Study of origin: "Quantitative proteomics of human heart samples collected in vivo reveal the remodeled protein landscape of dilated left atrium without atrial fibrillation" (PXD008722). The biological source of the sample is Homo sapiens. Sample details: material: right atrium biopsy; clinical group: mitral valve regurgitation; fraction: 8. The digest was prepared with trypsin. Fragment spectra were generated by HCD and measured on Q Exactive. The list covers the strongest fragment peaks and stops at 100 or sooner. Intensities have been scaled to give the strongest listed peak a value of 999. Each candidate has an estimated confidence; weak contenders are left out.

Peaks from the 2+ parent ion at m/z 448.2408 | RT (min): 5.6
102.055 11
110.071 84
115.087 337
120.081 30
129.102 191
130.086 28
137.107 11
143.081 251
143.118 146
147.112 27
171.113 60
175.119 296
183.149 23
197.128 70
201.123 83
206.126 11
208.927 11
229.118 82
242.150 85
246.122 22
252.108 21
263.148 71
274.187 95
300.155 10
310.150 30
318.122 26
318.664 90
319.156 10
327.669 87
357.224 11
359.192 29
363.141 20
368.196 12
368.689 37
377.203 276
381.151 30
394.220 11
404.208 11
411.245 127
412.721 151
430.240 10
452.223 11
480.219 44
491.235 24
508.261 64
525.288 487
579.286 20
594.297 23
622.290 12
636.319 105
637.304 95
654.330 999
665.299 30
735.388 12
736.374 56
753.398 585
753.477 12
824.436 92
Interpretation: AAVENHVR [high]
PTMs: none | Elemental formula: C37H62N14O12 | Theoretical neutral mass: 894.4672 Da | Error: -0.1 ppm | Intensity explained: 89% | Bonds covered: 7 of 7 | Protein's organism: Homo sapiens | Neutral mass: 894.467 Da | Residues the ladder does not order: none
Peak assignments: y1 +R 175.119; y2 +V 274.187; y3 +H 411.245; y4 +N 525.288; y4++ 263.148; y5 +E 654.330; y5++ 327.669; y6 +V 753.398; y6++ 377.203; y7 +A 824.436; y7++ 412.721; b2 +AA 143.081; b3 +V 242.150; b6 +ENH 622.290; y3-NH3 394.220; y4-NH3 508.261; y5-H2O 636.319; y5-NH3 637.304; y5-H2O++ 318.664; y5-NH3++ 319.156; y6-H2O 735.388; y6-NH3 736.374; y6-H2O++ 368.196; y6-NH3++ 368.689; y7-NH3++ 404.208; a2 115.087; a6 594.297; internal-AV-CO 143.118; internal-AV 171.113; internal-VE-CO 201.123; internal-VE 229.118; internal-NH 252.108; internal-AVE 300.155; internal-ENH-H2O 363.141; internal-ENH 381.151; internal-VENH 480.219; immonium E 102.055; immonium H 110.071